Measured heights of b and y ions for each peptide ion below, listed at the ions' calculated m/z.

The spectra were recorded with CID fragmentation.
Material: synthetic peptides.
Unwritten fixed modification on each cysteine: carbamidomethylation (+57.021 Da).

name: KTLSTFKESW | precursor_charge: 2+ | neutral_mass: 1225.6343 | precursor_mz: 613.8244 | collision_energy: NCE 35
idx & m/z & RelativeIntensity & ion \\
1 & 1098.547 & 100.0 & y(9) \\
2 & 1022.552 & 25.3 & b(9) \\
3 & 997.499 & 70.1 & y(8) \\
4 & 935.520 & 36.1 & b(8) \\
5 & 884.415 & 60.2 & y(7) \\
6 & 806.477 & 37.7 & b(7) \\
7 & 797.383 & 30.9 & y(6) \\
8 & 696.335 & 35.1 & y(5) \\
9 & 678.382 & 27.1 & b(6) \\
10 & 549.267 & 29.3 & y(4) \\
11 & 531.314 & 15.1 & b(5) \\
12 & 511.779 & 55.2 & b(9)(2+) \\
13 & 499.253 & 1.4 & y(8)(2+) \\
14 & 468.263 & 6.7 & b(8)(2+) \\
15 & 430.266 & 8.6 & b(4) \\
16 & 421.172 & 5.2 & y(3) \\
17 & 399.195 & 0.7 & y(6)(2+) \\
18 & 348.671 & 0.2 & y(5)(2+) \\
19 & 343.234 & 9.0 & b(3) \\
20 & 292.129 & 37.5 & y(2) \\
21 & 266.160 & 0.6 & b(5)(2+) \\
22 & 230.150 & 9.2 & b(2) \\
23 & 205.097 & 21.5 & y(1) \\

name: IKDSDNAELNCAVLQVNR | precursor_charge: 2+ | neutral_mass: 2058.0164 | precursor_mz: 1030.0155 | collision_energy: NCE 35
idx & m/z & RelativeIntensity & ion \\
1 & 1884.912 & 7.5 & b(17) \\
2 & 1817.845 & 20.1 & y(16) \\
3 & 1770.869 & 15.6 & b(16) \\
4 & 1702.818 & 21.5 & y(15) \\
5 & 1671.801 & 19.0 & b(15) \\
6 & 1615.786 & 9.7 & y(14) \\
7 & 1543.742 & 35.6 & b(14) \\
8 & 1500.759 & 79.7 & y(13) \\
9 & 1430.658 & 47.6 & b(13) \\
10 & 1386.716 & 29.8 & y(12) \\
11 & 1331.590 & 14.8 & b(12) \\
12 & 1315.679 & 61.4 & y(11) \\
13 & 1260.552 & 8.8 & b(11) \\
14 & 1186.636 & 79.3 & y(10) \\
15 & 1100.522 & 20.6 & b(10) \\
16 & 1073.552 & 95.3 & y(9) \\
17 & 986.479 & 35.8 & b(9) \\
18 & 959.509 & 47.7 & y(8) \\
19 & 942.960 & 3.4 & b(17)(2+) \\
20 & 885.938 & 1.1 & b(16)(2+) \\
21 & 873.395 & 30.7 & b(8) \\
22 & 851.912 & 2.4 & y(15)(2+) \\
23 & 836.404 & 0.4 & b(15)(2+) \\
24 & 808.396 & 0.6 & y(14)(2+) \\
25 & 799.478 & 29.3 & y(7) \\
26 & 750.883 & 0.5 & y(13)(2+) \\
27 & 744.352 & 12.3 & b(7) \\
28 & 728.441 & 41.2 & y(6) \\
29 & 715.833 & 0.6 & b(13)(2+) \\
30 & 673.315 & 6.6 & b(6) \\
31 & 666.298 & 0.7 & b(12)(2+) \\
32 & 658.343 & 0.3 & y(11)(2+) \\
33 & 629.373 & 100.0 & y(5) \\
34 & 593.822 & 0.4 & y(10)(2+) \\
35 & 559.272 & 34.0 & b(5) \\
36 & 550.765 & 0.2 & b(10)(2+) \\
37 & 537.280 & 0.1 & y(9)(2+) \\
38 & 516.289 & 38.3 & y(4) \\
39 & 444.245 & 1.9 & b(4) \\
40 & 388.230 & 18.7 & y(3) \\
41 & 357.213 & 4.1 & b(3) \\
42 & 289.162 & 1.8 & y(2) \\

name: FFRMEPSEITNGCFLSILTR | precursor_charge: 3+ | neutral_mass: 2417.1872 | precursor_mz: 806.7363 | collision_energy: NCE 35
idx & m/z & RelativeIntensity & ion \\
1 & 1394.746 & 1.4 & y(12) \\
2 & 1352.630 & 8.3 & b(11) \\
3 & 1281.662 & 15.7 & y(11) \\
4 & 1238.587 & 12.4 & b(10) \\
5 & 1180.614 & 22.8 & y(10) \\
6 & 1137.540 & 35.0 & b(9) \\
7 & 1136.067 & 3.5 & y(19)(2+) \\
8 & 1066.571 & 39.1 & y(9) \\
9 & 1062.532 & 19.2 & y(18)(2+) \\
10 & 1024.456 & 32.6 & b(8) \\
11 & 1009.550 & 24.6 & y(8) \\
12 & 984.482 & 8.3 & y(17)(2+) \\
13 & 918.962 & 5.2 & y(16)(2+) \\
14 & 895.413 & 14.8 & b(7) \\
15 & 858.879 & 19.4 & b(14)(2+) \\
16 & 854.440 & 35.1 & y(15)(2+) \\
17 & 849.519 & 39.7 & y(7) \\
18 & 762.398 & 24.1 & y(13)(2+) \\
19 & 711.328 & 34.2 & b(5) \\
20 & 705.330 & 30.2 & b(12)(2+) \\
21 & 702.451 & 44.2 & y(6) \\
22 & 697.877 & 21.6 & y(12)(2+) \\
23 & 641.335 & 20.0 & y(11)(2+) \\
24 & 619.797 & 57.4 & b(10)(2+) \\
25 & 589.367 & 100.0 & y(5) \\
26 & 582.286 & 10.4 & b(4) \\
27 & 569.273 & 33.6 & b(9)(2+) \\
28 & 533.789 & 7.3 & y(9)(2+) \\
29 & 512.732 & 16.0 & b(8)(2+) \\
30 & 505.279 & 11.4 & y(8)(2+) \\
31 & 502.335 & 41.2 & y(4) \\
32 & 451.245 & 4.1 & b(3) \\
33 & 448.210 & 1.8 & b(7)(2+) \\
34 & 425.263 & 3.8 & y(7)(2+) \\
35 & 389.251 & 43.7 & y(3) \\
36 & 356.168 & 2.2 & b(5)(2+) \\
37 & 295.187 & 1.2 & y(5)(2+) \\
38 & 295.144 & 1.2 & b(2) \\
39 & 276.167 & 28.1 & y(2) \\
40 & 226.126 & 0.3 & b(3)(2+) \\

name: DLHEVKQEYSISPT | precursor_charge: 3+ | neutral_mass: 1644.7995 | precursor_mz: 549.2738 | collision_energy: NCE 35
idx & m/z & RelativeIntensity & ion \\
1 & 1342.664 & 0.1 & b(11) \\
2 & 1280.637 & 0.1 & y(11) \\
3 & 1229.580 & 0.5 & b(10) \\
4 & 1151.594 & 0.1 & y(10) \\
5 & 1142.548 & 0.4 & b(9) \\
6 & 1052.526 & 0.1 & y(9) \\
7 & 979.484 & 0.8 & b(8) \\
8 & 924.431 & 0.2 & y(8) \\
9 & 850.442 & 0.7 & b(7) \\
10 & 796.372 & 0.3 & y(7) \\
11 & 765.894 & 0.4 & y(13)(2+) \\
12 & 763.878 & 3.7 & b(13)(2+) \\
13 & 722.383 & 5.8 & b(6) \\
14 & 715.352 & 100.0 & b(12)(2+) \\
15 & 671.836 & 25.0 & b(11)(2+) \\
16 & 667.330 & 0.7 & y(6) \\
17 & 640.822 & 3.0 & y(11)(2+) \\
18 & 615.293 & 11.4 & b(10)(2+) \\
19 & 594.288 & 12.3 & b(5) \\
20 & 576.301 & 0.5 & y(10)(2+) \\
21 & 571.777 & 9.8 & b(9)(2+) \\
22 & 526.767 & 1.5 & y(9)(2+) \\
23 & 495.220 & 8.5 & b(4) \\
24 & 490.246 & 7.4 & b(8)(2+) \\
25 & 425.725 & 3.8 & b(7)(2+) \\
26 & 417.234 & 2.0 & y(4) \\
27 & 366.177 & 6.0 & b(3) \\
28 & 361.695 & 1.5 & b(6)(2+) \\
29 & 304.150 & 9.4 & y(3) \\
30 & 248.114 & 0.1 & b(4)(2+) \\
31 & 229.118 & 1.2 & b(2) \\
32 & 217.118 & 24.0 & y(2) \\

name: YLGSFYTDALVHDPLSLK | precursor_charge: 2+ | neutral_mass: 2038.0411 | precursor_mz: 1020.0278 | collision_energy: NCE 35
idx & m/z & RelativeIntensity & ion \\
1 & 1892.943 & 2.6 & b(17) \\
2 & 1762.901 & 6.9 & y(16) \\
3 & 1705.880 & 0.8 & y(15) \\
4 & 1692.827 & 6.0 & b(15) \\
5 & 1618.848 & 3.0 & y(14) \\
6 & 1482.690 & 84.7 & b(13) \\
7 & 1471.779 & 23.6 & y(13) \\
8 & 1367.663 & 19.4 & b(12) \\
9 & 1308.716 & 30.8 & y(12) \\
10 & 1230.604 & 9.9 & b(11) \\
11 & 1207.668 & 21.1 & y(11) \\
12 & 1131.536 & 6.5 & b(10) \\
13 & 1092.641 & 29.3 & y(10) \\
14 & 947.415 & 13.5 & b(8) \\
15 & 946.975 & 2.6 & b(17)(2+) \\
16 & 938.496 & 8.2 & y(17)(2+) \\
17 & 908.520 & 36.9 & y(8) \\
18 & 890.433 & 5.3 & b(16)(2+) \\
19 & 881.954 & 50.0 & y(16)(2+) \\
20 & 853.443 & 6.7 & y(15)(2+) \\
21 & 846.917 & 2.1 & b(15)(2+) \\
22 & 832.388 & 3.7 & b(7) \\
23 & 809.927 & 56.1 & y(14)(2+) \\
24 & 809.452 & 56.1 & y(7) \\
25 & 790.375 & 0.9 & b(14)(2+) \\
26 & 736.393 & 5.8 & y(13)(2+) \\
27 & 731.340 & 3.1 & b(6) \\
28 & 684.335 & 1.2 & b(12)(2+) \\
29 & 672.393 & 24.5 & y(6) \\
30 & 604.338 & 0.4 & y(11)(2+) \\
31 & 568.277 & 3.0 & b(5) \\
32 & 557.366 & 100.0 & y(5) \\
33 & 546.824 & 0.6 & y(10)(2+) \\
34 & 511.306 & 0.9 & y(9)(2+) \\
35 & 460.313 & 1.7 & y(4) \\
36 & 421.208 & 0.9 & b(4) \\
37 & 347.229 & 4.9 & y(3) \\
38 & 334.176 & 0.3 & b(3) \\